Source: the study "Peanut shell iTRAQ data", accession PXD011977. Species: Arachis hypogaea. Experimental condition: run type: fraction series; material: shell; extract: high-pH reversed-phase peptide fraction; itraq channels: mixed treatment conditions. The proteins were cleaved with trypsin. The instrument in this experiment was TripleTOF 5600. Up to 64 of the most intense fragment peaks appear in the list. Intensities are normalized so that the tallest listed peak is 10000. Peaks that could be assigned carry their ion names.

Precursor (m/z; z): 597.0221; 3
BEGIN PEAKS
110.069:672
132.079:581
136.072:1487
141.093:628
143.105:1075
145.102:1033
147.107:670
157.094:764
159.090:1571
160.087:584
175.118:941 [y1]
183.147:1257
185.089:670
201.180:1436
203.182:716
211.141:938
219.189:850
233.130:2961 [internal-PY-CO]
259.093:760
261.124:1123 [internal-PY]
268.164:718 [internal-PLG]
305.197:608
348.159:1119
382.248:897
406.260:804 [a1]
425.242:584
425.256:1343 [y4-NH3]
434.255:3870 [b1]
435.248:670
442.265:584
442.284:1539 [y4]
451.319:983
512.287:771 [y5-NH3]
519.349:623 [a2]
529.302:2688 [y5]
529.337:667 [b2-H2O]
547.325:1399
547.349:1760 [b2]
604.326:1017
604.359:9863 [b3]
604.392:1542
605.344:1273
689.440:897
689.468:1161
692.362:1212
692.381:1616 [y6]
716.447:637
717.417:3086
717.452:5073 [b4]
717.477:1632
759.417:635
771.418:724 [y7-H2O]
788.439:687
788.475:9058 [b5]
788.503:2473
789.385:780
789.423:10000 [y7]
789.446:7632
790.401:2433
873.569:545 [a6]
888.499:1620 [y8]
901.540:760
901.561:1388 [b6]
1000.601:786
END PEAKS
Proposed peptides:
1) (itraq8)-ELGIAIVPYSPLGR: 99%
Modifications: an iTRAQ 8-plex tag on the N-terminus
Molecular formula: C76[13C]7H137N20[15N]O22
Calculated monoisotopic mass: 1788.0452 Da
Intensity explained: 54%
Cleavages seen: 11 of 13
Order not shown by the fragments: P11-G13